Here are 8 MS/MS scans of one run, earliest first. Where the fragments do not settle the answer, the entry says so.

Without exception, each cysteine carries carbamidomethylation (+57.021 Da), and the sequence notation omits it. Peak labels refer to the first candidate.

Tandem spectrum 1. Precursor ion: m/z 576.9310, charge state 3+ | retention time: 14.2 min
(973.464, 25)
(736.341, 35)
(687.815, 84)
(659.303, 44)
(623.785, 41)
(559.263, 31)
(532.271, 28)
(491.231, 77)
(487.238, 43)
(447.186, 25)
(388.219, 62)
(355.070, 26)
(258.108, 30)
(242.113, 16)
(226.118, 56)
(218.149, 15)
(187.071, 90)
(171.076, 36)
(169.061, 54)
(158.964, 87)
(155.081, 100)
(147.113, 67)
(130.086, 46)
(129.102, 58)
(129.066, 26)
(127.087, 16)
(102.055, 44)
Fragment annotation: 102.055 a1, 127.087 internal PG-CO, 129.066 internal GA, 129.102 y1-H2O, 130.086 y1-NH3, 147.113 y1, 155.081 internal PG, 169.061 b2-H2O, 171.076 internal P[Oxidation]G, 187.071 b2, 218.149 y2, 226.118 internal GAP, 242.113 internal P[Oxidation]GA, 258.108 b3, 388.219 y4, 487.238 y10++, 491.231 y16+++, 532.271 y6, 559.263 y12++, 623.785 y13++, 659.303 y14++, 687.815 y15++, 736.341 y16++, 973.464 y10
Candidate: EGAPGAEGSP[Oxidation]GRDGSP[Oxidation]GAK
Conf.: 0.70

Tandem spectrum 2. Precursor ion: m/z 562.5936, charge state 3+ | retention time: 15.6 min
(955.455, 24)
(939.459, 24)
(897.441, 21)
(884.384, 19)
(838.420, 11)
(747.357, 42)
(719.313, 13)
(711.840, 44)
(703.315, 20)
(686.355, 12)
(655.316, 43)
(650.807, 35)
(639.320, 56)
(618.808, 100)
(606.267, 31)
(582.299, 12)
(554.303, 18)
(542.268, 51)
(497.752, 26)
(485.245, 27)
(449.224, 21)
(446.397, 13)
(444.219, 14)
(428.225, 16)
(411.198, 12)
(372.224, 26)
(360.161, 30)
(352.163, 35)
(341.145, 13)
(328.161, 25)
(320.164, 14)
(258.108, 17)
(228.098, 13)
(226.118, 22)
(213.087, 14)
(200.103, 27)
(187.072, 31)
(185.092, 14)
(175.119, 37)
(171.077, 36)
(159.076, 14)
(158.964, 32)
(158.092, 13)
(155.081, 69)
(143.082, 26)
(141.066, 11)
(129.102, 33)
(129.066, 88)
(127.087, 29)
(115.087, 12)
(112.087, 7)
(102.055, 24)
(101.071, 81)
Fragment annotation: 101.071 a2, 102.055 imm(E), 112.087 imm(R-NH3), 129.066 b2, 158.092 y1-NH3, 175.119 y1, 200.103 b3, 228.098 internal P[Oxidation]GG, 258.108 internal AGE, 341.145 internal P[Oxidation]GGP[Oxidation], 352.163 y7++, 428.225 internal RDGV, 650.807 y13++, 703.315 y7, 884.384 b10
Candidate: GAAGEP[Oxidation]GRDGVP[Oxidation]GGP[Oxidation]GMR
Conf.: 0.20
Other contenders: GAAGEP[Oxidation]GRDGVPGGP[Oxidation]GM[Oxidation]R (confidence 0.15)

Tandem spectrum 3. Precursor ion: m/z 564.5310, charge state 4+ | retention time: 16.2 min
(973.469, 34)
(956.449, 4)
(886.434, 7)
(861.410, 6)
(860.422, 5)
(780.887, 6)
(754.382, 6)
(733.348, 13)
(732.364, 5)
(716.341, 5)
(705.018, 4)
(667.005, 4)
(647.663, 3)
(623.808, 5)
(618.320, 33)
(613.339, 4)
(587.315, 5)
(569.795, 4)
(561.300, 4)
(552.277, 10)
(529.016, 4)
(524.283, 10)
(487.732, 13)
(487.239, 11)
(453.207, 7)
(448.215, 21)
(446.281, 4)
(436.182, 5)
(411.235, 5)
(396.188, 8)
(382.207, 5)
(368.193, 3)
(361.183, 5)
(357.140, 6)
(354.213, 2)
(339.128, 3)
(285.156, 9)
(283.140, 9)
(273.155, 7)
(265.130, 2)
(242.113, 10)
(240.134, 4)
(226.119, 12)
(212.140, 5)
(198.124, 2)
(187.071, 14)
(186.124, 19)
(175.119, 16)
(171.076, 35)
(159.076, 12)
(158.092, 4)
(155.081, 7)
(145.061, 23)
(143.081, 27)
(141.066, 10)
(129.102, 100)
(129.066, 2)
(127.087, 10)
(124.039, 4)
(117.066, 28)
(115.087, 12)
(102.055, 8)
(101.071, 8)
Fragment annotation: 101.071 imm(Q), 102.055 imm(E), 117.066 a2, 145.061 b2, 158.092 y1-NH3, 175.119 y1, 242.113 internal P[Oxidation]GA, 273.155 internal SGK, 283.140 internal GPQ, 285.156 internal QGV, 361.183 y3, 382.207 internal PQGV, 396.188 internal P[Oxidation]GPQ, 448.215 y4, 453.207 internal P[Oxidation]GPQG, 487.239 y10++, 552.277 internal P[Oxidation]GPQGV, 561.300 y5, 618.320 y6, 647.663 y20+++, 716.341 y15++, 732.364 y7, 860.422 y9, 956.449 y10-NH3, 973.469 y10
Candidate: GSP[Oxidation]GPQGVKGESGKP[Oxidation]GANGLSGER
Conf.: 0.30
Other contenders: GSPGP[Oxidation]QGVKGESGKP[Oxidation]GANGLSGER (confidence 0.05)

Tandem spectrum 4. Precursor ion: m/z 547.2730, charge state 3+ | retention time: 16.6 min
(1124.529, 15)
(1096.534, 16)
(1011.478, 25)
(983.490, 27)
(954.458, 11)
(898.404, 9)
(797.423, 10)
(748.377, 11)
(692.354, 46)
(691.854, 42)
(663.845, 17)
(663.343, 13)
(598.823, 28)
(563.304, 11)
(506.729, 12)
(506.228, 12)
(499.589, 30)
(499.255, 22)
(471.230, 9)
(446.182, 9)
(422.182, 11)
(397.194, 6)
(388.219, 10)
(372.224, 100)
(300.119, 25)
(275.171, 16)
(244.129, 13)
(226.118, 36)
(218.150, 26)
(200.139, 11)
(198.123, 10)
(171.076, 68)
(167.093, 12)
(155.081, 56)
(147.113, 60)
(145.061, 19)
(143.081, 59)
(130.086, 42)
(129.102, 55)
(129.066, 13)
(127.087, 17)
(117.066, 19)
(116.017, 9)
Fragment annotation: 117.066 a2, 129.102 y1-H2O, 130.086 y1-NH3, 145.061 b2, 147.113 y1, 200.139 y2-H2O, 218.150 y2, 226.118 internal PGA, 275.171 y3, 300.119 internal P[Oxidation]GE, 372.224 y4, 499.255 y16+++, 499.589 y16+++ isotope, 563.304 y12++, 598.823 y13++, 663.343 y14++, 663.845 y14++ isotope, 691.854 y15++, 692.354 y15++ isotope, 748.377 y16++, 898.404 b10
Candidate: GSP[Oxidation]GEAGRP[Oxidation]GEAGLPGAK
Conf.: 0.65
Other contenders: GSP[Oxidation]GEAGRPGEAGLP[Oxidation]GAK (confidence 0.05)

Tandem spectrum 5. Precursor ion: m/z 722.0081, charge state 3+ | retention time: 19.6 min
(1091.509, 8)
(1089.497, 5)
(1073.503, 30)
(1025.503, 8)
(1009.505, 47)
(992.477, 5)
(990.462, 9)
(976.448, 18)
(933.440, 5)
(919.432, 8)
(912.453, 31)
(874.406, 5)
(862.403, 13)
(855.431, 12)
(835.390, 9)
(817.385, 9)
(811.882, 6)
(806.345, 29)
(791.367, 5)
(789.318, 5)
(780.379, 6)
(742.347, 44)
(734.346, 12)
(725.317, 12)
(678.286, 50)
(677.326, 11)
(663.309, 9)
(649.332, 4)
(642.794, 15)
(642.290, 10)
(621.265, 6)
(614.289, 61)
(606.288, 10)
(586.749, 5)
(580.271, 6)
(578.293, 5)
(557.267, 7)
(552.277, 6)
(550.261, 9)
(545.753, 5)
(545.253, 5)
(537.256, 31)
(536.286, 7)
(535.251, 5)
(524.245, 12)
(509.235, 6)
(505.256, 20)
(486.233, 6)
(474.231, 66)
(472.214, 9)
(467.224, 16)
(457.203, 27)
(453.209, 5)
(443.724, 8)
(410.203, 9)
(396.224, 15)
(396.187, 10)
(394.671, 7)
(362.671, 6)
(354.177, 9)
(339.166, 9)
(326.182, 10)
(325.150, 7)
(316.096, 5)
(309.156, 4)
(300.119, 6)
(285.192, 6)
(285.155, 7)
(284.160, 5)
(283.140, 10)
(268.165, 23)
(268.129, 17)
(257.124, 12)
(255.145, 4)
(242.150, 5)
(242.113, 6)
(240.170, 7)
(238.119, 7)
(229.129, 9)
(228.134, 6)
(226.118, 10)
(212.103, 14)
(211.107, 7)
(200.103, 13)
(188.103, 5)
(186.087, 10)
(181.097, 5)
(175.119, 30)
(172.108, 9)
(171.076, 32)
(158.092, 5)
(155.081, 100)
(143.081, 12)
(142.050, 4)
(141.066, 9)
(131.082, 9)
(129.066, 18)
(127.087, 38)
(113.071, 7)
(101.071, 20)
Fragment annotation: 101.071 a2, 129.066 b2, 158.092 y1-NH3, 172.108 a3, 175.119 y1, 181.097 y3++, 200.103 b3, 226.118 internal AGP, 229.129 a4, 242.113 internal P[Oxidation]GA, 257.124 b4, 268.129 internal GPP[Oxidation], 268.165 internal PGL, 300.119 internal P[Oxidation]GE, 325.150 internal GPP[Oxidation]G, 326.182 a5, 339.166 internal AGPP[Oxidation], 354.177 b5, 394.671 y7-H2O++, 396.224 internal PGLQ, 410.203 internal PP[Oxidation]GAA, 457.203 y4-NH3, 467.224 b6, 474.231 y4, 505.256 y10-CH4SO++, 509.235 internal P[Oxidation]GPP[Oxidation]GA, 524.245 b7, 535.251 internal PP[Oxidation]GPP[Oxidation]G, 537.256 y10++, 557.267 y5-CH4SO, 614.289 y6-CH4SO, 621.265 y5, 678.286 y6, 734.346 b9, 742.347 y7-CH4SO, 789.318 y7-NH3, 791.367 b10, 806.345 y7, 811.882 y17-H2O++, 855.431 y8-CH4SO, 862.403 b11, 912.453 y9-CH4SO, 919.432 y8, 933.440 b12, 976.448 y9, 990.462 b13, 1009.505 y10-CH4SO, 1073.503 y10, 1091.509 b14
Candidate: GAAGPP[Oxidation]GPP[Oxidation]GAAGTPGLQGM[Oxidation]P[Oxidation]GER
Conf.: 0.65

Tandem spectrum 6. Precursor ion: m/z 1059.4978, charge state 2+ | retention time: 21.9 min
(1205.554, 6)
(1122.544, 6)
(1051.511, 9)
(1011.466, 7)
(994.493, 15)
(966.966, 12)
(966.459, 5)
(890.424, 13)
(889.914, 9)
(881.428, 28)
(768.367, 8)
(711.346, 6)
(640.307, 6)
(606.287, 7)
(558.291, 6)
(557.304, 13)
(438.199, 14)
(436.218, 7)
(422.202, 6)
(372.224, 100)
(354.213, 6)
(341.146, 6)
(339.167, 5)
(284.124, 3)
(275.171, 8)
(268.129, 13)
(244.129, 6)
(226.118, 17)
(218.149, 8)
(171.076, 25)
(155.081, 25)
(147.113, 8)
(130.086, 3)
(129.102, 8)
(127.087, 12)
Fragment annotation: 127.087 internal GP-CO, 129.102 y1-H2O, 130.086 y1-NH3, 147.113 y1, 155.081 internal GP, 171.076 internal P[Oxidation]G, 218.149 y2, 226.118 internal QP, 268.129 internal P[Oxidation]GP, 275.171 y3, 339.167 internal P[Oxidation]GPA, 341.146 internal PGAD, 354.213 y4-H2O, 372.224 y4, 436.218 internal PP[Oxidation]GPA, 438.199 internal P[Oxidation]GPP[Oxidation]G, 557.304 y6, 881.428 y20++, 966.459 y22++, 994.493 y11, 1051.511 y12, 1122.544 y13
Candidate: GEP[Oxidation]GPP[Oxidation]GPAGFAGPPGADGQPGAK
Conf.: 0.40
Other contenders: GEPGPP[Oxidation]GP[Oxidation]AGFAGPPGADGQPGAK (confidence 0.20); GEPGP[Oxidation]P[Oxidation]GPAGFAGPPGADGQPGAK (confidence 0.05)

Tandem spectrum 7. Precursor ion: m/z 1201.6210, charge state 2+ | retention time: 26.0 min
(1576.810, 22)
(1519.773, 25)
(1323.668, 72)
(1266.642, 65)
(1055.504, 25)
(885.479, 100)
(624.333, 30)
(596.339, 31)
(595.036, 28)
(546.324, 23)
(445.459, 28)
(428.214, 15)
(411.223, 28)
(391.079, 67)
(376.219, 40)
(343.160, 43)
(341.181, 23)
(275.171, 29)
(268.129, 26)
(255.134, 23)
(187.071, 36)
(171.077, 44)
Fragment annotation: 171.077 internal P[Oxidation]G, 187.071 b2, 268.129 b3-H2O, 275.171 y3, 341.181 internal GLP[Oxidation]G, 343.160 b4, 376.219 y4, 428.214 internal P[Oxidation]GLSG, 546.324 y6, 885.479 y10, 1266.642 y14, 1323.668 y15, 1519.773 y17, 1576.810 y18
Candidate: GEVGLP[Oxidation]GLSGPVGPP[Oxidation]GNPGANGLTGAK
Conf.: 0.35

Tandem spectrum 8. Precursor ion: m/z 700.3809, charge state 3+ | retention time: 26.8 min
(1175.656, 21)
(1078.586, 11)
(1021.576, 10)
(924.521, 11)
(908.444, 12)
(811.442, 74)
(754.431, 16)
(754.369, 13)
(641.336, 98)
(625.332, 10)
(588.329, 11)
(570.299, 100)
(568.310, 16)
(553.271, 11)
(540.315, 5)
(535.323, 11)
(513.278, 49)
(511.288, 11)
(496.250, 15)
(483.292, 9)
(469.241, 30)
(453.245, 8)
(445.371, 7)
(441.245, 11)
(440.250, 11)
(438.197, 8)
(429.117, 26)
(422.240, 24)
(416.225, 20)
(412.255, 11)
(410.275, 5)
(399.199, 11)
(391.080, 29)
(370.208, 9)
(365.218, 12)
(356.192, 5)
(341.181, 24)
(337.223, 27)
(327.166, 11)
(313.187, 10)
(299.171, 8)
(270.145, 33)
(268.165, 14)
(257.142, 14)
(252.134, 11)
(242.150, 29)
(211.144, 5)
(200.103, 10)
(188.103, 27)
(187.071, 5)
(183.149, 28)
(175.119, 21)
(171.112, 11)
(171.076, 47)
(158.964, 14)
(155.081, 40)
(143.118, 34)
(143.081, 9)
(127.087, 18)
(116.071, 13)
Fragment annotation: 127.087 internal PG-CO, 143.081 internal P[Oxidation]G-CO, 143.118 a2, 155.081 internal PG, 171.076 internal P[Oxidation]G, 171.112 b2, 175.119 y1, 183.149 internal PL-CO, 187.071 internal GE, 200.103 y4-NH3++, 211.144 internal PL, 242.150 internal GIA, 252.134 internal PGP, 257.142 y5++, 268.165 internal GPL, 270.145 internal P[Oxidation]GV, 299.171 internal VAGA, 313.187 a4, 341.181 b4, 365.218 internal PGPL, 399.199 y4-NH3, 412.255 a5, 416.225 y4, 422.240 b5-H2O, 440.250 b5, 469.241 internal P[Oxidation]GVAGA, 483.292 a6, 496.250 y5-NH3, 511.288 b6, 513.278 y5, 535.323 internal PGPLGI, 540.315 a7, 553.271 y6-NH3, 568.310 b7, 570.299 y6, 588.329 y13++, 641.336 y7, 811.442 y9, 924.521 y10, 1021.576 y11, 1175.656 y13
Candidate: GLP[Oxidation]GVAGAVGEPGPLGIAGPP[Oxidation]GAR
Conf.: 0.70

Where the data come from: This one is from Homo sapiens. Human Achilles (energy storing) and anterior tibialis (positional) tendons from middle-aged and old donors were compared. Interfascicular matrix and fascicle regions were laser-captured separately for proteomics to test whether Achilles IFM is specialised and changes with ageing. The sample: material: Achilles tendon; extract: interfascicular matrix (laser capture). Digestion enzyme: trypsin. The spectra were recorded on Q Exactive.